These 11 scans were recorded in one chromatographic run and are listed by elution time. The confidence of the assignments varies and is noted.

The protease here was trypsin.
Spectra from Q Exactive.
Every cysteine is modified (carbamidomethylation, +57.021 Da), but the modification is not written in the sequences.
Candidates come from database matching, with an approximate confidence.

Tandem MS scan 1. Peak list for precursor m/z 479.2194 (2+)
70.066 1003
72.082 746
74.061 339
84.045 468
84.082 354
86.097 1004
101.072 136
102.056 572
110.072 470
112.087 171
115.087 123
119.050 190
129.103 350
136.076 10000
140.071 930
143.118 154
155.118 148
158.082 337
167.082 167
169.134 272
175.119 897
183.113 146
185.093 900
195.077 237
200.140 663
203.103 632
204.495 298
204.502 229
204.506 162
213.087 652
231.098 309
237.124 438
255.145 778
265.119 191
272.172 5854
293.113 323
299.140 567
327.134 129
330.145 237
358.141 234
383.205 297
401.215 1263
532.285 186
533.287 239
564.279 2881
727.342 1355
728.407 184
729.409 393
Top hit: no reliable match
Measured neutral mass: 956.424 Da

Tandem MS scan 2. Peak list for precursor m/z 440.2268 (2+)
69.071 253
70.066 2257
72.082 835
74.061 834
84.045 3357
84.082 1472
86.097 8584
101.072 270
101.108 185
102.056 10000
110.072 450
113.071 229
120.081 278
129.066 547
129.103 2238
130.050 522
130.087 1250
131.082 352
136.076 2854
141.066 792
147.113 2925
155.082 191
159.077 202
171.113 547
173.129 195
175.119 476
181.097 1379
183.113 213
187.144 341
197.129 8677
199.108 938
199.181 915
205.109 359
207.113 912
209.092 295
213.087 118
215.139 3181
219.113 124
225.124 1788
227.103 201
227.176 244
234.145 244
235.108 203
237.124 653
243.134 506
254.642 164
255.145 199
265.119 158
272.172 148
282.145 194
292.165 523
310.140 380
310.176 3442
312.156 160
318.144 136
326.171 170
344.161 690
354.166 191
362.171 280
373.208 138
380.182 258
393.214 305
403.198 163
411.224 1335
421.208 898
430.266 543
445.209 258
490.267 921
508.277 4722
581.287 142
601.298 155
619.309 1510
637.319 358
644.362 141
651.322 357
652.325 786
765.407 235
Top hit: ELEPTYK
Match probability: 0.85
Other contenders: none found
Calculated monoisotopic mass: 878.4385 Da
Precursor error: +0.6 ppm
Measured neutral mass: 878.439 Da
Peak assignments: 70.066 -> Imm-P; 74.061 -> Imm-T; 84.045 -> Imm-E-H2O; 84.082 -> Imm-K-NH3; 86.097 -> Imm-L/I; 101.108 -> Imm-K; 102.056 -> a1; 129.103 -> y1-H2O; 130.087 -> y1-NH3; 136.076 -> Imm-Y; 147.113 -> y1; 171.113 -> internal PT-CO; 181.097 -> internal PT-H2O; 199.108 -> internal PT; 209.092 -> internal EP-H2O; 215.139 -> a2; 225.124 -> b2-H2O; 227.103 -> internal EP; 237.124 -> internal TY-CO; 243.134 -> b2; 254.642 -> y4²⁺; 265.119 -> internal TY; 292.165 -> y2-H2O; 310.176 -> y2; 344.161 -> internal PTY-H2O; 354.166 -> b3-H2O; 362.171 -> internal PTY; 393.214 -> y3-H2O; 411.224 -> y3; 490.267 -> y4-H2O; 508.277 -> y4; 619.309 -> y5-H2O; 637.319 -> y5

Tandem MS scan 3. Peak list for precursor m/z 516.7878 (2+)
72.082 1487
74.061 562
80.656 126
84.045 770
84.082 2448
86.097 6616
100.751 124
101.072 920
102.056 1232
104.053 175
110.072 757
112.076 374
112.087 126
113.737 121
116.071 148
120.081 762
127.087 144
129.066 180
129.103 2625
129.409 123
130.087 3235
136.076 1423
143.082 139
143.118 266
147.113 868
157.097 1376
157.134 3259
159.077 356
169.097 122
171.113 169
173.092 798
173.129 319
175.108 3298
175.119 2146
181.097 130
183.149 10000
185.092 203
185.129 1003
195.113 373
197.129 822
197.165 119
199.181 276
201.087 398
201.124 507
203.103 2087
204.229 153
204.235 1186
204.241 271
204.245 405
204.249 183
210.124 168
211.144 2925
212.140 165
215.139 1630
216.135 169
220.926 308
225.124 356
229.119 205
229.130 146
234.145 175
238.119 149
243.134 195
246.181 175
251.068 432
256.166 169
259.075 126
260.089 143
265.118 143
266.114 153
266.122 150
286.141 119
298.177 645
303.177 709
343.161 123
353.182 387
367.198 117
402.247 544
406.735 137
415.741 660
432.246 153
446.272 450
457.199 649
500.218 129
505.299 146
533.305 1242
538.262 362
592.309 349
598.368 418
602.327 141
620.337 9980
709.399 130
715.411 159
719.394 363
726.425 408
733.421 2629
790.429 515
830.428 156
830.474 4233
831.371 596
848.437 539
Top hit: TTPISSSLAR
Match probability: 0.95
Other contenders: none found
Calculated monoisotopic mass: 1031.5611 Da
Precursor error: -0.1 ppm
Measured neutral mass: 1031.561 Da
Peak assignments: 74.061 -> a1; 86.097 -> Imm-L/I; 112.087 -> Imm-R-NH3; 175.108 -> a2; 175.119 -> y1; 185.092 -> b2-H2O; 203.103 -> b2; 229.130 -> y2-NH3; 298.177 -> internal PIS; 406.735 -> y8-H2O²⁺; 415.741 -> y8²⁺; 446.272 -> y4; 533.305 -> y5; 602.327 -> y6-H2O; 620.337 -> y6; 715.411 -> y7-H2O; 733.421 -> y7; 830.474 -> y8

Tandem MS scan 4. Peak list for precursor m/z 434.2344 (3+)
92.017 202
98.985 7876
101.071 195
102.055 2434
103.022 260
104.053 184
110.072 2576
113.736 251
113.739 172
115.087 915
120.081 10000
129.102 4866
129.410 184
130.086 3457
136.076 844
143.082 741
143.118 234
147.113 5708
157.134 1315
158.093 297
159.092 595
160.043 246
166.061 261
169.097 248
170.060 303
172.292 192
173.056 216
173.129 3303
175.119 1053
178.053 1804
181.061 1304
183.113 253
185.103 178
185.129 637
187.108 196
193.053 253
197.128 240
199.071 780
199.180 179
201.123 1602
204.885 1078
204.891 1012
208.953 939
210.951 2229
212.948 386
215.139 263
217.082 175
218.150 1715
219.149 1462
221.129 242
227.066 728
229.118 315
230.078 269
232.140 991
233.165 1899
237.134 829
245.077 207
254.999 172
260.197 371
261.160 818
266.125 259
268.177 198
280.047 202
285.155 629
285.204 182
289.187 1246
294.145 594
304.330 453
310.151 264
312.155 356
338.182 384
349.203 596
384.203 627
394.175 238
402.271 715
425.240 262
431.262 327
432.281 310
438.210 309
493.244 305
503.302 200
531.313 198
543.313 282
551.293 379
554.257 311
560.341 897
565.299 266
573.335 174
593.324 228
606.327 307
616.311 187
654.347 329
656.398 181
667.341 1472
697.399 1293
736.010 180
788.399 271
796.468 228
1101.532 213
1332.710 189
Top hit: EDIFVHQTAIK
Match probability: 0.95
Other contenders: none found
Calculated monoisotopic mass: 1299.6823 Da
Precursor error: -0.7 ppm
Measured neutral mass: 1299.681 Da
Peak assignments: 101.071 -> Imm-Q; 102.055 -> a1; 110.072 -> Imm-H; 120.081 -> Imm-F; 129.102 -> y1-H2O; 130.086 -> y1-NH3; 147.113 -> y1; 217.082 -> a2; 227.066 -> b2-H2O; 245.077 -> b2; 260.197 -> y2; 349.203 -> y6²⁺; 384.203 -> internal FVH; 432.281 -> y4; 438.210 -> internal HQTA; 543.313 -> y5-NH3; 560.341 -> y5; 697.399 -> y6; 796.468 -> y7

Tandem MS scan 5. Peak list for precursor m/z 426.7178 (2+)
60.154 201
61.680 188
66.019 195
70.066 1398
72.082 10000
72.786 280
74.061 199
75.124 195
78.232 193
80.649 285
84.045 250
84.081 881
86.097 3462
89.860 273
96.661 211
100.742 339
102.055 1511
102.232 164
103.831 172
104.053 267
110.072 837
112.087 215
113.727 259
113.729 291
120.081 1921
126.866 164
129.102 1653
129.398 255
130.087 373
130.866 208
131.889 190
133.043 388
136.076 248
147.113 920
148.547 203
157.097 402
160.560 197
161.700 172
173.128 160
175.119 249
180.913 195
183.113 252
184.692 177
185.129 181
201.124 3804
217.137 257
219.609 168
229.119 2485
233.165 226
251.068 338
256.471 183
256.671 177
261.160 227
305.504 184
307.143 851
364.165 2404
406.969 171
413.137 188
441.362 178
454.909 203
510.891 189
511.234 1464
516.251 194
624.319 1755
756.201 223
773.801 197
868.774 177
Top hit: VELFGCK
Match probability: 0.80
Other contenders: none found
Measured neutral mass: 851.421 Da
Peak assignments: 72.082 -> Imm-V; 84.045 -> Imm-E-H2O; 84.081 -> Imm-K-NH3; 86.097 -> Imm-L/I; 102.055 -> Imm-E; 120.081 -> Imm-F; 129.102 -> y1-H2O; 130.087 -> y1-NH3; 133.043 -> Imm-C(cam); 147.113 -> y1; 201.124 -> a2; 229.119 -> b2; 233.165 -> internal LF-CO; 261.160 -> internal LF; 307.143 -> y2; 364.165 -> y3; 511.234 -> y4; 624.319 -> y5

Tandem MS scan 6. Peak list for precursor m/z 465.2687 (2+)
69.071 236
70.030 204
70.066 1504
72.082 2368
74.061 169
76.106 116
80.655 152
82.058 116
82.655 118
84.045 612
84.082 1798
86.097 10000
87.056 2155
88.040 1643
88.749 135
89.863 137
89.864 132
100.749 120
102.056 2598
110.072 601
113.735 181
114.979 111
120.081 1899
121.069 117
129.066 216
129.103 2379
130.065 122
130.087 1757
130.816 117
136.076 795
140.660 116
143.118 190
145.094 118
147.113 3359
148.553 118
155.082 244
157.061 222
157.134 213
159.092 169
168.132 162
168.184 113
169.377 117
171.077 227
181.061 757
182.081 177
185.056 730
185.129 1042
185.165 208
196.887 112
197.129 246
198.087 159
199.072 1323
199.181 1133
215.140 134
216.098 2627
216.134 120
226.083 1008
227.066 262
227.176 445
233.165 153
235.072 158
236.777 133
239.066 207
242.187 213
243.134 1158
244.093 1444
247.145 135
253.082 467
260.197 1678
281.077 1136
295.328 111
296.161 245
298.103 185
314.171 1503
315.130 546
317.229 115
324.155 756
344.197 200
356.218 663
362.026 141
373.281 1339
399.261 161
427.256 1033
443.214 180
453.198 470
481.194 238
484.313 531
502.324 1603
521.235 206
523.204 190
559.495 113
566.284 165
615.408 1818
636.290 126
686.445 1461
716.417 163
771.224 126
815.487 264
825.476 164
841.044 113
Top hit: NEALEIIK
Match probability: 0.99
Other contenders: none found
Calculated monoisotopic mass: 928.5229 Da
Precursor error: -0.1 ppm
Measured neutral mass: 928.523 Da
Peak assignments: 84.045 -> Imm-E-H2O; 84.082 -> Imm-K-NH3; 86.097 -> Imm-L/I; 87.056 -> a1; 102.056 -> Imm-E; 129.103 -> y1-H2O; 130.087 -> y1-NH3; 147.113 -> y1; 157.134 -> internal AL-CO; 185.129 -> internal AL; 199.181 -> internal II-CO; 215.140 -> internal LE-CO; 216.098 -> a2; 226.083 -> b2-H2O; 227.066 -> b2-NH3; 227.176 -> internal II; 242.187 -> y2-H2O; 243.134 -> internal LE; 244.093 -> b2; 260.197 -> y2; 296.161 -> internal EAL-H2O; 298.103 -> b3-NH3; 314.171 -> internal EAL; 315.130 -> b3; 356.218 -> internal LEI; 373.281 -> y3; 427.256 -> internal ALEI; 443.214 -> internal EALE; 484.313 -> y4-H2O; 502.324 -> y4; 615.408 -> y5; 686.445 -> y6; 815.487 -> y7

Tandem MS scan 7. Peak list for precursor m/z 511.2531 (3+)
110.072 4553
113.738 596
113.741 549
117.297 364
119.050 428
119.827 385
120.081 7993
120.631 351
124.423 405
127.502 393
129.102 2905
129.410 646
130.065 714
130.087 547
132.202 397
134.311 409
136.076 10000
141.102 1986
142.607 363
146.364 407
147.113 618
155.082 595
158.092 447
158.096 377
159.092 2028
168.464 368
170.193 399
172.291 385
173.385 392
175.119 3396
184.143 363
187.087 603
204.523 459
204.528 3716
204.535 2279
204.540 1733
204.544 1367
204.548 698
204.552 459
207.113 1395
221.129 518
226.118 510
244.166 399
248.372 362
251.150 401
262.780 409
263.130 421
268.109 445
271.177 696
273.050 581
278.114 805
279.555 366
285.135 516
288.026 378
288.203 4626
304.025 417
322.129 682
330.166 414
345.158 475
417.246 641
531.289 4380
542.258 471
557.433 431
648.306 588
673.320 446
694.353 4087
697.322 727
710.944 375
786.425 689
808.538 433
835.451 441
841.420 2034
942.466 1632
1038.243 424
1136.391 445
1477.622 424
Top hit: no peptide assigned
Measured neutral mass: 1530.737 Da

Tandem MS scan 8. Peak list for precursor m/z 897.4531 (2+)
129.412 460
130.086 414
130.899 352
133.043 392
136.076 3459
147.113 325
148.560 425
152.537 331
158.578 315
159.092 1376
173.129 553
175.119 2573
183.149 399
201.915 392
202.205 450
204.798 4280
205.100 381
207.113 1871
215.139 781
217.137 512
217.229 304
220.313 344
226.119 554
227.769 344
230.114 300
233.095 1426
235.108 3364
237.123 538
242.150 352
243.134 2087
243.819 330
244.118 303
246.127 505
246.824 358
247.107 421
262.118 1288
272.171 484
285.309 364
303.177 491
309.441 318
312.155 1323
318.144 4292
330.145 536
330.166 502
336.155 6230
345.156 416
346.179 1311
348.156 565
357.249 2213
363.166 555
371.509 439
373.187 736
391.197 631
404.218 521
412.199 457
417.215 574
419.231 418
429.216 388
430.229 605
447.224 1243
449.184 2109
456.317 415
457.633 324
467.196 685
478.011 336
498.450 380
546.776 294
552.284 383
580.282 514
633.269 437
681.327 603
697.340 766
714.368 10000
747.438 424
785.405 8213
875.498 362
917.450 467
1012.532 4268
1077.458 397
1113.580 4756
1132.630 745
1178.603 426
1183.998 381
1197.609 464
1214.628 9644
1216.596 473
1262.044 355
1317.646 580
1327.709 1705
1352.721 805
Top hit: unassigned
Measured neutral mass: 1792.892 Da

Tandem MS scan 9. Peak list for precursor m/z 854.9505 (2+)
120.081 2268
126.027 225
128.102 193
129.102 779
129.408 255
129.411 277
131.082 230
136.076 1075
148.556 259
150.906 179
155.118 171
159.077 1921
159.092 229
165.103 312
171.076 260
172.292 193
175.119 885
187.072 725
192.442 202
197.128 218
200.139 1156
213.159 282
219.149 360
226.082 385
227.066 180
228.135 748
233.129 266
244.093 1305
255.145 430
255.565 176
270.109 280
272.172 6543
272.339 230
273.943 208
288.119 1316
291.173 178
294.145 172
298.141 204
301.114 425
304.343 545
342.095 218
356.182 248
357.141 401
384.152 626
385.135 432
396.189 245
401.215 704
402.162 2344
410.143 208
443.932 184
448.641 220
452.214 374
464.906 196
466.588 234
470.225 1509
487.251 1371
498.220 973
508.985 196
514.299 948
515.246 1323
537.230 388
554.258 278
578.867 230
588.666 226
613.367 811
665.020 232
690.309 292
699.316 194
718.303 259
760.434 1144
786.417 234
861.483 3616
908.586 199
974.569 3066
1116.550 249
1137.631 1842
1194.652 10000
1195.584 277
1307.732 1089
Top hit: AISDLAYQSFVLEPR
Match probability: 0.60
Other contenders: none found
Measured neutral mass: 1707.886 Da
Peak assignments: 120.081 -> Imm-F; 136.076 -> Imm-Y; 175.119 -> y1; 255.145 -> y2-NH3; 272.172 -> y2; 401.215 -> y3; 514.299 -> y4; 613.367 -> y5; 760.434 -> y6

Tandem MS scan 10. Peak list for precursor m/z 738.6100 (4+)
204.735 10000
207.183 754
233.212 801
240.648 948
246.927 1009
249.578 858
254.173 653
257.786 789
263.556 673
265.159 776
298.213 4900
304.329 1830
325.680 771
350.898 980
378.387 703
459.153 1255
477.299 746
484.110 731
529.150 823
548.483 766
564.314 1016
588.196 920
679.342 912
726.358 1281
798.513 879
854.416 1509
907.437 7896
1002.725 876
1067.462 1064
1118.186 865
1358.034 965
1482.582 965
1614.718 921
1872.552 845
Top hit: none found
Measured neutral mass: 2950.411 Da

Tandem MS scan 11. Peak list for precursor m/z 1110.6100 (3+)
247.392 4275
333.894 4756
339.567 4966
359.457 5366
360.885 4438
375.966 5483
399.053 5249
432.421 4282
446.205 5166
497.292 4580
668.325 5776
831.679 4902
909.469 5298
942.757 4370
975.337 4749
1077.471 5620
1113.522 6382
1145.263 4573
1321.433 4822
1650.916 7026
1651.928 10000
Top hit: no peptide assigned
Measured neutral mass: 3328.808 Da